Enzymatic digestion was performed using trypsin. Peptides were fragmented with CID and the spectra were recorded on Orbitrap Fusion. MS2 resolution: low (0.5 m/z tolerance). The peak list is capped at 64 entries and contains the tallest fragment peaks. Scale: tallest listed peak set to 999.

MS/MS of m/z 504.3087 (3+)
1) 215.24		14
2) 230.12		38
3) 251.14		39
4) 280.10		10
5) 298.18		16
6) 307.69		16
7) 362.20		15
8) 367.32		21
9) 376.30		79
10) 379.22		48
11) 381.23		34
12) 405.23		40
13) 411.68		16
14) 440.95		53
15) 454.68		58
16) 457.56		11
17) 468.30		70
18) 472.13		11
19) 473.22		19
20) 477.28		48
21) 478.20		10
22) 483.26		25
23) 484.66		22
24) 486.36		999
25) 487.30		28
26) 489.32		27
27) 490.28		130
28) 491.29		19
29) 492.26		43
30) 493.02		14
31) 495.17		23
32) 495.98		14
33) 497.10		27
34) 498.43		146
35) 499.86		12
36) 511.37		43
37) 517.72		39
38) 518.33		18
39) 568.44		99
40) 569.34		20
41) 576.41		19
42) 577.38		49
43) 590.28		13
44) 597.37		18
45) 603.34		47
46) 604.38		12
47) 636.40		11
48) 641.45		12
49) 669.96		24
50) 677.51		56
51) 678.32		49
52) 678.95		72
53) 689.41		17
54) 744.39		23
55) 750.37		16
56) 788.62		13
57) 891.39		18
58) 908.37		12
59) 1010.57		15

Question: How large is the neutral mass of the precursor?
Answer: Neutral mass: 1509.904 Da; formula: (m/z − 1.00728) × 3.

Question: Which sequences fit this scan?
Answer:
  (+229.16)-RDLFFLNK(+229.16), probability 99%

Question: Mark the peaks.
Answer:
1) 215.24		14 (?)
2) 230.12		38 (?)
3) 251.14		39 (b2++)
4) 280.10		10 (?)
5) 298.18		16 (?)
6) 307.69		16 (?)
7) 362.20		15 (?)
8) 367.32		21 (?)
9) 376.30		79 (y1+)
10) 379.22		48 (?)
11) 381.23		34 (b4++)
12) 405.23		40 (?)
13) 411.68		16 (?)
14) 440.95		53 (?)
15) 454.68		58 (b5++)
16) 457.56		11 (?)
17) 468.30		70 (?)
18) 472.13		11 (?)
19) 473.22		19 (?)
20) 477.28		48 (?)
21) 478.20		10 (?)
22) 483.26		25 (b2-H2O+)
23) 484.66		22 (?)
24) 486.36		999 (?)
25) 487.30		28 (?)
26) 489.32		27 (?)
27) 490.28		130 (y2+)
28) 491.29		19 (y2+ iso1)
29) 492.26		43 (?)
30) 493.02		14 (?)
31) 495.17		23 (?)
32) 495.98		14 (?)
33) 497.10		27 (?)
34) 498.43		146 (p-H2O+++)
35) 499.86		12 (?)
36) 511.37		43 (b6++)
37) 517.72		39 (?)
38) 518.33		18 (?)
39) 568.44		99 (b7++)
40) 569.34		20 (?)
41) 576.41		19 (?)
42) 577.38		49 (?)
43) 590.28		13 (?)
44) 597.37		18 (?)
45) 603.34		47 (y3+)
46) 604.38		12 (y3+ iso1)
47) 636.40		11 (?)
48) 641.45		12 (?)
49) 669.96		24 (?)
50) 677.51		56 (?)
51) 678.32		49 (?)
52) 678.95		72 (?)
53) 689.41		17 (?)
54) 744.39		23 (b4-NH3+)
55) 750.37		16 (?)
56) 788.62		13 (?)
57) 891.39		18 (?)
58) 908.37		12 (?)
59) 1010.57		15 (?)

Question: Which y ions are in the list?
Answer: y1, y2 and y3.

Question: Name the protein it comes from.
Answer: Vascular endothelial growth factor receptor 1 (FLT1, P17948), residues 925 to 932.